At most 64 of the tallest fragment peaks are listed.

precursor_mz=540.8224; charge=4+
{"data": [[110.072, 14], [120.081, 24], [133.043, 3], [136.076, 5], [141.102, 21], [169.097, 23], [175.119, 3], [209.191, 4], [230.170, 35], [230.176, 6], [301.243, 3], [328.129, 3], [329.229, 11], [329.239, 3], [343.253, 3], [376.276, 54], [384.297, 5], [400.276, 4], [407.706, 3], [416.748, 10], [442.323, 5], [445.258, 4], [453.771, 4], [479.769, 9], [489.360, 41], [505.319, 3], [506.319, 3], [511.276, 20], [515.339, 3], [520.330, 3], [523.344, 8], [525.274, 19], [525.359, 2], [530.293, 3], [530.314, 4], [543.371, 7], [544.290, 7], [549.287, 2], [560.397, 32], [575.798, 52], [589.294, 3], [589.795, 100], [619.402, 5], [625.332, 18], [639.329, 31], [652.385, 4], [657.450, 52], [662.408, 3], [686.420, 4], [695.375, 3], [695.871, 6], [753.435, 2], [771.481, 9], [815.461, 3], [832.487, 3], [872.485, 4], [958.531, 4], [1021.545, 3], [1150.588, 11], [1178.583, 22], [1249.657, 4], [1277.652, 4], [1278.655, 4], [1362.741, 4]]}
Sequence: (+229.16)-RFGLEGC(+57.02)EVLIPALK(+229.16)
Chance of being right: 0.99
PTMs: a TMT 6/10/11-plex tag on the N-terminus, carbamidomethylation on C7 and a TMT 6/10/11-plex tag on K15
Molecular formula: C93[13C]8H168N22[15N]2O25S
Calculated monoisotopic mass: 2159.2542 Da
Error: +2.9 ppm
Bonds covered: 10 of 14
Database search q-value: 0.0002
Protein match: 2-oxoglutarate dehydrogenase complex component E1 (OGDH, Q02218)
Precursor neutral mass: 2159.260 Da
Peak assignments: [(120.081, "imm(F)"), (133.043, "imm(C(cam))"), (141.102, "PA-CO internal"), (169.097, "PA internal"), (230.170, "tag ion"), (329.229, "y4++"), (376.276, "y1"), (416.748, "b5++"), (445.258, "b6++"), (489.360, "y2"), (525.274, "b7++"), (543.371, "y3-NH3"), (560.397, "y3"), (589.795, "b8++"), (639.329, "b9++"), (657.450, "y4"), (686.420, "b4-NH3"), (695.871, "b10++"), (815.461, "b5-NH3"), (832.487, "b5"), (872.485, "b6-NH3"), (1150.588, "a8"), (1178.583, "b8"), (1249.657, "a9"), (1277.652, "b9"), (1278.655, "b9 M+1")]

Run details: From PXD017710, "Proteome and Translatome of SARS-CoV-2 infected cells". The sample is from Homo sapiens. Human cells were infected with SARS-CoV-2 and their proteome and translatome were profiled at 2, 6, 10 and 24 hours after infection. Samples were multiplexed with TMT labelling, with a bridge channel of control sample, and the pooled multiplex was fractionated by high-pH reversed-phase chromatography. Recorded for this sample: run type: fraction series; material: cells; fraction: 7. Peptides were produced with trypsin as the protease. MS instrument: Q Exactive HF | fragmentation: HCD.